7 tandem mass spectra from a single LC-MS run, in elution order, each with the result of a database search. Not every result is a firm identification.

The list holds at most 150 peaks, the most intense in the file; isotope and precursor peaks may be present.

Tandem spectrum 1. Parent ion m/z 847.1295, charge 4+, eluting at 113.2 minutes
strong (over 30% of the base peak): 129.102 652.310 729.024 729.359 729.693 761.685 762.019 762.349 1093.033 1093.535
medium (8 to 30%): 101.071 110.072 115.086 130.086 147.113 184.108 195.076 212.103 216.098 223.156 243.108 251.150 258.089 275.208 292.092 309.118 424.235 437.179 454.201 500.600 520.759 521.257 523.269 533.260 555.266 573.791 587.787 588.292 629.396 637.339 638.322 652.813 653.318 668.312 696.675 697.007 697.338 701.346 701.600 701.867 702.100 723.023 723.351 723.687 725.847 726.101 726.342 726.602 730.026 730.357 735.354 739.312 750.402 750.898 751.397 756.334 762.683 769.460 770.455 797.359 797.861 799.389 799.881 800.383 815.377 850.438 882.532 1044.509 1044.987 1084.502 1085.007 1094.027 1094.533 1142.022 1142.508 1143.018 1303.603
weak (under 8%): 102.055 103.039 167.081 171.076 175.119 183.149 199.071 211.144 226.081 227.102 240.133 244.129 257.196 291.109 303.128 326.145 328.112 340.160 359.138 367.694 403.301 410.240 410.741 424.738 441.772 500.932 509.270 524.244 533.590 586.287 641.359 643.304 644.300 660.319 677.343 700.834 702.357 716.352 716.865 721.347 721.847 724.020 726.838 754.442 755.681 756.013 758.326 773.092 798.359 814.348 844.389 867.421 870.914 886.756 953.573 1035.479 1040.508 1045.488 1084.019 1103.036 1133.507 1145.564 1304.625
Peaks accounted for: Q immonium 101.071 | E immonium 102.055 | a2 184.108 | b2-NH3 195.076 | b2 212.103 | y2-NH3 227.102 | y2 244.129 | QSS internal 303.128 | b3-NH3 309.118 | b3 326.145 | PNQ internal 340.160 | b4-NH3 437.179 | b4 454.201 | y9²⁺ 520.759 | y9²⁺ iso1 521.257 | y10-H3PO4²⁺ 555.266 | y5 586.287 | y12-H3PO4²⁺ 668.312 | b7-NH3 739.312 | b7 756.334 | y20³⁺ 761.685 | y20³⁺ iso1 762.019 | y20³⁺ iso2 762.349 | y20³⁺ iso3 762.683 | y7-H2O 797.359 | y7-H2O iso1 798.359 | y7 815.377 | y9 1040.508 | y19-H3PO4²⁺ 1044.509 | y18²⁺ 1044.987 | y18²⁺ iso1 1045.488 | y19-H2O²⁺ 1084.502 | y19-H2O²⁺ iso1 1085.007 | y20-H3PO4²⁺ 1093.033 | y20-H3PO4²⁺ iso1 1093.535 | y20-NH3²⁺ 1133.507 | y20²⁺ 1142.022
Sequence: NPNQSSQVMDPPTARPTEPES[+79.9663]PKNDREGPQ as its M+2 isotope
Confidence: very likely, 90%

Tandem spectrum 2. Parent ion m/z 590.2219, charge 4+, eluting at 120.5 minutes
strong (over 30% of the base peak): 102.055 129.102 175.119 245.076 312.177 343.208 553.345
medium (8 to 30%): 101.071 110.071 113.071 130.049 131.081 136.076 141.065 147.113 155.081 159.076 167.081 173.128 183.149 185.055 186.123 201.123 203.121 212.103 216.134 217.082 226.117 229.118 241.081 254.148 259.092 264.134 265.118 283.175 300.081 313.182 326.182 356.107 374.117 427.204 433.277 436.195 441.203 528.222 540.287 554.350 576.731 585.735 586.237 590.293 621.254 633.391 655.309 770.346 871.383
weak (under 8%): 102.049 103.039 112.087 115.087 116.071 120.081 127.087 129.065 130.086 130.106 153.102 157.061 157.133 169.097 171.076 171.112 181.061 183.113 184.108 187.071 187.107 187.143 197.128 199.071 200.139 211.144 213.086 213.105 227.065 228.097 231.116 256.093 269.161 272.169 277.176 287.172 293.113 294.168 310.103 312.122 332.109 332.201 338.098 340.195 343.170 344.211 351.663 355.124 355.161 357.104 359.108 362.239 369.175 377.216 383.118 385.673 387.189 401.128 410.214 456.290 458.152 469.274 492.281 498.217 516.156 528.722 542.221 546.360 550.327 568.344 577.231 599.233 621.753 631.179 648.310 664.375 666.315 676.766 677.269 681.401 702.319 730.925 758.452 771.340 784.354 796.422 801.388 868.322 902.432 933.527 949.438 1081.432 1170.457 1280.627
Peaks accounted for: E immonium 102.055 | H immonium 110.071 | R-NH3 immonium 112.087 | a2 131.081 | b2-H2O 141.065 | b2 159.076 | y1 175.119 | b3-H2O 254.148 | y2-H2O 294.168 | y2 312.177 | y2 iso1 313.182 | DTD internal 332.109 | DEE-H2O internal 356.107 | b4-H2O 369.175 | DEE internal 374.117 | y6²⁺ 385.673 | b4 387.189 | y3 427.204 | y7²⁺ 436.195 | b5-H2O 498.217 | y9-H3PO4²⁺ 528.222 | y9-H3PO4²⁺ iso1 528.722 | y4 540.287 | y10-H3PO4²⁺ 585.735 | y10-H3PO4²⁺ iso1 586.237 | y11-H3PO4²⁺ 621.254 | y11-H3PO4²⁺ iso1 621.753 | y5 655.309 | y6 770.346 | y7 871.383 | y10-H3PO4 1170.457
Sequence: GTLDEEDEEADS[+79.9663]DTDDIDHR as its M+1 isotope
Confidence: near certain, 99%

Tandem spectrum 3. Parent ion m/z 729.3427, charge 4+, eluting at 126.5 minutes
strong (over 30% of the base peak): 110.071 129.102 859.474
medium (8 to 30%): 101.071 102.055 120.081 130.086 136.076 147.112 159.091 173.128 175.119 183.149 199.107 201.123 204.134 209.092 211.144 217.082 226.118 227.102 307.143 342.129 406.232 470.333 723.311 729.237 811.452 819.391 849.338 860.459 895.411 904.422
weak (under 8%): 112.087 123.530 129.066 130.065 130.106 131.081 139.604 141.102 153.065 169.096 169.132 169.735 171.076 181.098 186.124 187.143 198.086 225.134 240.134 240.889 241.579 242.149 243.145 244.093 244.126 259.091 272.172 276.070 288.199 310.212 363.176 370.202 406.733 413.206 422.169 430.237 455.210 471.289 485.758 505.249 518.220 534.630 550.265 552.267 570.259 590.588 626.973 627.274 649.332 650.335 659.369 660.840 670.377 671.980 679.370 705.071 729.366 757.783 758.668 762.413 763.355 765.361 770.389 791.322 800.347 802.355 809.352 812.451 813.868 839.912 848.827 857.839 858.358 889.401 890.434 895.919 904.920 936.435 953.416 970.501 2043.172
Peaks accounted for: Q immonium 101.071 | H immonium 110.071 | y1-H2O 129.102 | y1-NH3 130.086 | y1-H2O iso1 130.106 | y1 147.112 | b2-H2O 225.134 | b2-NH3 226.118 | b2 243.145 | y2 307.143 | PIV internal 310.212 | y3 422.169 | y7²⁺ 430.237 | y8-NH3²⁺ 485.758 | y4 550.265 | y5 649.332 | y5 iso1 650.335 | b14²⁺ 757.783 | y6 762.413 | b16-H2O²⁺ 848.827 | b16²⁺ 857.839 | y7 859.474 | y8-NH3 970.501
Sequence: NKS[+79.9663]TSSAM[+15.9949]SGSHQDLSVIQPIVKDC[+57.0215]K as its M+1 isotope
Confidence: long shot, 20%
Lower-ranked matches: NKSTS[+79.9663]SAM[+15.9949]SGSHQDLSVIQPIVKDC[+57.0215]K as its M+1 isotope (long shot, 15%); NKSTSS[+79.9663]AM[+15.9949]SGSHQDLSVIQPIVKDC[+57.0215]K as its M+1 isotope (long shot, 15%); NKSTSSAM[+15.9949]S[+79.9663]GSHQDLSVIQPIVKDC[+57.0215]K as its M+1 isotope (long shot, 15%)

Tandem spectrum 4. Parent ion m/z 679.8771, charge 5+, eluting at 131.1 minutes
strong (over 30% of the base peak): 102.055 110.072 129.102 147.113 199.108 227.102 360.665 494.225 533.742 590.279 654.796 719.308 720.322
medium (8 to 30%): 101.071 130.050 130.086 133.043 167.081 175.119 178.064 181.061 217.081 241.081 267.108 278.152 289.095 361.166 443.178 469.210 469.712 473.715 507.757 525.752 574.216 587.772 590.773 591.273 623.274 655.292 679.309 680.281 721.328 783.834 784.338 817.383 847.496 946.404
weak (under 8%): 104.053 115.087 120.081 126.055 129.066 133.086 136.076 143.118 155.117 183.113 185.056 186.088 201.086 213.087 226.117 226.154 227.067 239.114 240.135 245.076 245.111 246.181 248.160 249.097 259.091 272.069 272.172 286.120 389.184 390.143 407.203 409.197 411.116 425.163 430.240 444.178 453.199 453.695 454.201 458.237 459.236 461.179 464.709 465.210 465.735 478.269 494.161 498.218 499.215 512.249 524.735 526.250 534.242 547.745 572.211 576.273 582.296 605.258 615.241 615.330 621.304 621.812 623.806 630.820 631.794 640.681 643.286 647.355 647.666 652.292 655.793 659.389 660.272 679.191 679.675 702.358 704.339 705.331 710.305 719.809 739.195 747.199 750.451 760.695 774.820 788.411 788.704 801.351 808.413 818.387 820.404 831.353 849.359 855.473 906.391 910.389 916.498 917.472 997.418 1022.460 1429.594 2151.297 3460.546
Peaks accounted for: Q immonium 101.071 | E immonium 102.055 | M immonium 104.053 | H immonium 110.072 | y1-H2O 129.102 | y1-NH3 130.086 | y1 147.113 | a2 239.114 | y2 246.181 | b2-H2O 249.097 | b2 267.108 | y7²⁺ 409.197 | y8²⁺ 465.735 | b7²⁺ 469.210 | b7²⁺ iso1 469.712 | y4 478.269 | b8²⁺ 525.752 | b8²⁺ iso1 526.250 | y10²⁺ 587.772 | b9²⁺ 590.279 | y5 615.330 | y11-H2O²⁺ 643.286 | y11²⁺ 652.292 | b10²⁺ 654.796 | b10²⁺ iso1 655.292 | b10²⁺ iso2 655.793 | p⁵⁺ 679.675 | y6 702.358 | b11-H2O²⁺ 710.305 | b11²⁺ 719.308 | b11²⁺ iso1 719.809 | b12-H2O²⁺ 774.820 | b12²⁺ 783.834 | b12²⁺ iso1 784.338 | y14-H3PO4²⁺ 801.351 | y7 817.383 | y7 iso1 818.387
Sequence: HEEQQRELEEEEENS[+79.9663]DEDELDSHTMVK as its M+1 isotope
Confidence: very likely, 95%

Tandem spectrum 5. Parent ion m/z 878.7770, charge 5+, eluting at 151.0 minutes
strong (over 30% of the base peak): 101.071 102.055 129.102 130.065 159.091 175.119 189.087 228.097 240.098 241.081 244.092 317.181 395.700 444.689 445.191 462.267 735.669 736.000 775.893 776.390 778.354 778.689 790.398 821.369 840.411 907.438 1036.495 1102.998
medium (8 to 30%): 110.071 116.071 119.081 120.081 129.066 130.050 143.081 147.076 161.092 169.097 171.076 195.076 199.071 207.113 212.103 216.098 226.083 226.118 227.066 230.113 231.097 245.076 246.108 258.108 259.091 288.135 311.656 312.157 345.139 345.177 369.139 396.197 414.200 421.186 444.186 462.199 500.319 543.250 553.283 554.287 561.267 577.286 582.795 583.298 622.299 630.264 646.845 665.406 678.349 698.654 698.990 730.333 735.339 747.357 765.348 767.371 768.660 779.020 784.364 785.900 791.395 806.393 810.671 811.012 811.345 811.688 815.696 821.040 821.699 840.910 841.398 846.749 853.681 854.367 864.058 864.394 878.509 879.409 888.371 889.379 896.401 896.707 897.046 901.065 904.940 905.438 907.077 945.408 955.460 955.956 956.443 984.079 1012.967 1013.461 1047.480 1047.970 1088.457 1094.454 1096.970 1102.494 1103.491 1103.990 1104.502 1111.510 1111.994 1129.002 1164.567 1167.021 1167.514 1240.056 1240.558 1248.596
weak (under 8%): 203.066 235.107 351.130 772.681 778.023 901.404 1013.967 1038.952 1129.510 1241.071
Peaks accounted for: Q immonium 101.071 | E immonium 102.055 | F immonium 120.081 | W immonium 159.091 | a2 161.092 | b2-H2O 171.076 | y1 175.119 | b2 189.087 | b3-H2O 228.097 | b3 246.108 | a4 317.181 | TQD internal 345.139 | b4 345.177 | b5-H2O 414.200 | SFW internal 421.186 | y4 462.267 | b6-H2O 561.267 | y5 577.286 | y10²⁺ 582.795 | y10²⁺ iso1 583.298 | y11²⁺ 646.845 | y6 678.349 | b7-H2O 747.357 | b7 765.348 | y14-NH3²⁺ 767.371 | y14²⁺ 775.893 | y14²⁺ iso1 776.390 | y7 806.393 | y15²⁺ 840.411 | y15²⁺ iso1 840.910 | y16²⁺ 904.940 | y16²⁺ iso1 905.438 | y8 907.438 | y24³⁺ 945.408 | y17²⁺ 955.460 | y17²⁺ iso1 955.956 | y18²⁺ 1012.967 | y18²⁺ iso1 1013.461 | y18²⁺ iso2 1013.967 | y9 1036.495 | y19-H3PO4²⁺ 1047.480 | y20-H3PO4²⁺ 1111.510 | y10 1164.567 | y22-H3PO4²⁺ 1240.056 | y22-H3PO4²⁺ iso1 1240.558
Sequence: STGVSFWTQDSDENEQEQQS[+79.9663]DTEEGSNKKETQTDSISR as its M+2 isotope
Confidence: very likely, 95%

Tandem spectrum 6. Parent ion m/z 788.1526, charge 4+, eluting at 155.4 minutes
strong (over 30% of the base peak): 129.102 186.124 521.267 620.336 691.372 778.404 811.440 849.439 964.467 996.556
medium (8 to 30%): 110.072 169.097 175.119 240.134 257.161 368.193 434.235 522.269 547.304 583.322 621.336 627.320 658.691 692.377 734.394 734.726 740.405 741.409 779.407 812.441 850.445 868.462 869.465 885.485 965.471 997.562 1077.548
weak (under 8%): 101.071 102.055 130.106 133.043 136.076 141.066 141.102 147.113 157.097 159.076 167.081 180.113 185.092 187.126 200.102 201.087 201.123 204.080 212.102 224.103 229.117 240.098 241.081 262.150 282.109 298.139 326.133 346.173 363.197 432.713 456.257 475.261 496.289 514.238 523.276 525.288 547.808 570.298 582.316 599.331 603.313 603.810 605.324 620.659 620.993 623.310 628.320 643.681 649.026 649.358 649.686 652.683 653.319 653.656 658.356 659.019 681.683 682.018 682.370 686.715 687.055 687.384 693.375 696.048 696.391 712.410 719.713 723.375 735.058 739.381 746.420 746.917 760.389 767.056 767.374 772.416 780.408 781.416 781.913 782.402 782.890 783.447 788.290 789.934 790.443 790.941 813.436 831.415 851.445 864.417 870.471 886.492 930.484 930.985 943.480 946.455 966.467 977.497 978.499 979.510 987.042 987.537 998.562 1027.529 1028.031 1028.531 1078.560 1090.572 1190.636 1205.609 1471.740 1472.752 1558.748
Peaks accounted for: Q immonium 101.071 | E immonium 102.055 | AS-H2O internal 141.066 | PA-CO internal 141.102 | SP-CO internal 157.097 | AS internal 159.076 | SP-H2O internal 167.081 | PA internal 169.097 | y1 175.119 | SP internal 185.092 | GK internal 186.124 | GK internal iso1 187.126 | AQ internal 200.102 | DL-CO internal 201.123 | DL internal 229.117 | PAA internal 240.134 | QK internal 257.161 | y2 262.150 | y3-NH3 346.173 | y3 363.197 | PAAQ internal 368.193 | y4 434.235 | PAAQK internal 496.289 | b4 514.238 | y5 521.267 | y5 iso1 522.269 | y5 iso2 523.276 | b10²⁺ 547.304 | b10²⁺ iso1 547.808 | PAAQKS internal 583.322 | y6-NH3 603.313 | y6 620.336 | y6 iso1 621.336 | b5 627.320 | b5 iso1 628.320 | b18³⁺ 653.319 | b18³⁺ iso1 653.656 | b13²⁺ 682.370 | y7 691.372 | y7 iso1 692.377 | y7 iso2 693.375 | a6 712.410 | b6-NH3 723.375 | b6 740.405 | b6 iso1 741.409 | b14²⁺ 746.420 | b14²⁺ iso1 746.917 | y8-H2O 760.389 | b21³⁺ 767.056 | y8 778.404 | y8 iso1 779.407 | y8 iso2 780.408 | a7 783.447 | b15²⁺ 789.934 | b7 811.440 | b7 iso1 812.441 | y9 849.439 | y9 iso1 850.445 | y9 iso2 851.445 | b8 868.462 | b8 iso1 869.465 | b8 iso2 870.471 | b18-H3PO4²⁺ 930.484 | b18-H3PO4²⁺ iso1 930.985 | y19-H3PO4²⁺ 943.480 | y10-H2O 946.455 | y10 964.467 | y10 iso1 965.471 | y10 iso2 966.467 | b9 996.556 | b9 iso1 997.562 | b9 iso2 998.562 | y21-H3PO4²⁺ 1027.529 | y21-H3PO4²⁺ iso1 1028.031 | y21-H3PO4²⁺ iso2 1028.531 | y11 1077.548 | y11 iso1 1078.560 | y12 1190.636 | y15-H3PO4 1471.740 | y15-H3PO4 iso1 1472.752
Sequence: NNREILAGKPAAQKSPS[+79.9663]DLLDASAVSATSR as its M+2 isotope
Confidence: likely, 75%
Lower-ranked matches: NNREILAGKPAAQKS[+79.9663]PSDLLDASAVSATSR as its M+2 isotope (long shot, 20%)

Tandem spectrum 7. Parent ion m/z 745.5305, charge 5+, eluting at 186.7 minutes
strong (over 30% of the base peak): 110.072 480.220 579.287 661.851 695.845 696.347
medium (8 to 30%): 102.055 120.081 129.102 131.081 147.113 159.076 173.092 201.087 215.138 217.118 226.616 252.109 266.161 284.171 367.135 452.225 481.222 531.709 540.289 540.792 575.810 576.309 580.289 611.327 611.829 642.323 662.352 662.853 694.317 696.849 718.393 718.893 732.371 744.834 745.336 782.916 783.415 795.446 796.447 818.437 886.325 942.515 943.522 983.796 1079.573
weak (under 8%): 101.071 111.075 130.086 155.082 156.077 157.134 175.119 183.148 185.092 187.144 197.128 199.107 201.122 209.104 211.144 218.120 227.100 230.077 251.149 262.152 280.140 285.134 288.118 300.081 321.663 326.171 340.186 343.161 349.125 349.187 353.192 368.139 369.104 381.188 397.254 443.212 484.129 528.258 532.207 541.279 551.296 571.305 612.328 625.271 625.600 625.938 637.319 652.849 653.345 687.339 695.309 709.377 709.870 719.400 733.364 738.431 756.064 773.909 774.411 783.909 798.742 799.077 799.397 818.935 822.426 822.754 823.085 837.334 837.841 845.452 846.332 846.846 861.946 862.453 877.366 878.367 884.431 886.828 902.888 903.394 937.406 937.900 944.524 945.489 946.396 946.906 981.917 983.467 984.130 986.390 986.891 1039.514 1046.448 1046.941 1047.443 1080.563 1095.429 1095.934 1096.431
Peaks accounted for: E immonium 102.055 | H immonium 110.072 | H immonium iso1 111.075 | F immonium 120.081 | y1-H2O 129.102 | y1-NH3 130.086 | GT-CO internal 131.081 | y1 147.113 | TA-H2O internal 155.082 | GT internal 159.076 | TA internal 173.092 | TL-CO internal 187.144 | TL-H2O internal 197.128 | AE internal 201.087 | LS internal 201.122 | AH internal 209.104 | TL internal 215.138 | ND internal 230.077 | LH internal 251.149 | b2 252.109 | y2-H2O 266.161 | AAH internal 280.140 | y2 284.171 | HF internal 285.134 | SAE internal 288.118 | NDI internal 343.161 | b3-H2O 349.125 | b3 367.135 | b3 iso1 368.139 | TAAH internal 381.188 | y3 397.254 | DIVD internal 443.212 | a4 452.225 | b4 480.220 | b4 iso1 481.222 | y11²⁺ 540.289 | y11²⁺ iso1 540.792 | a5 551.296 | y12²⁺ 575.810 | y12²⁺ iso1 576.309 | b5 579.287 | b5 iso1 580.289 | y13²⁺ 611.327 | y13²⁺ iso1 611.829 | y13²⁺ iso2 612.328 | y14-H2O²⁺ 652.849 | y14-H2O²⁺ iso1 653.345 | y14²⁺ 661.851 | y14²⁺ iso1 662.352 | y14²⁺ iso2 662.853 | b6 694.317 | y15²⁺ 718.393 | y15²⁺ iso1 718.893 | y15²⁺ iso2 719.400 | y8 738.431 | y16-H2O²⁺ 773.909 | y16-H2O²⁺ iso1 774.411 | y16²⁺ 782.916 | y16²⁺ iso1 783.415 | y9 795.446 | y9 iso1 796.447 | y24³⁺ 798.742 | y24³⁺ iso1 799.077 | y17²⁺ 818.437 | y17²⁺ iso1 818.935 | y25³⁺ 822.426 | y25³⁺ iso1 822.754 | y25³⁺ iso2 823.085 | y18²⁺ 861.946 | y18²⁺ iso1 862.453 | y10 942.515 | y10 iso1 943.522 | y10 iso2 944.524 | y11 1079.573 | b20-H3PO4²⁺ 1095.429 | b20-H3PO4²⁺ iso1 1095.934 | b20-H3PO4²⁺ iso2 1096.431
Sequence: HNDIVDS[+79.9663]DS[+79.9663]DAEDRGTLSAELTAAHFGGGGGLLHK as its M+1 isotope
Confidence: toss-up, 45%
Lower-ranked matches: HNDIVDSDS[+79.9663]DAEDRGT[+79.9663]LSAELTAAHFGGGGGLLHK as its M+1 isotope (long shot, 20%); HNDIVDS[+79.9663]DSDAEDRGT[+79.9663]LSAELTAAHFGGGGGLLHK as its M+1 isotope (long shot, 20%); HNDIVDSDS[+79.9663]DAEDRGTLS[+79.9663]AELTAAHFGGGGGLLHK as its M+1 isotope (long shot, 5%)

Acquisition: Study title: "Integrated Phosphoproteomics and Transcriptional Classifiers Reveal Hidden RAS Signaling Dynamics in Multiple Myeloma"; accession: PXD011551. Taxonomy: Homo sapiens. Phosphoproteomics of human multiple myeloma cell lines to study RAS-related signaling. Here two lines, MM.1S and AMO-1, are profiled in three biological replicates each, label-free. Experimental condition: health: multiple myeloma; strain: AMO-1; extract: phosphopeptide enrichment (Fe3+-IMAC). The proteins were cleaved with trypsin. Spectra were recorded on Q Exactive Plus using HCD fragmentation.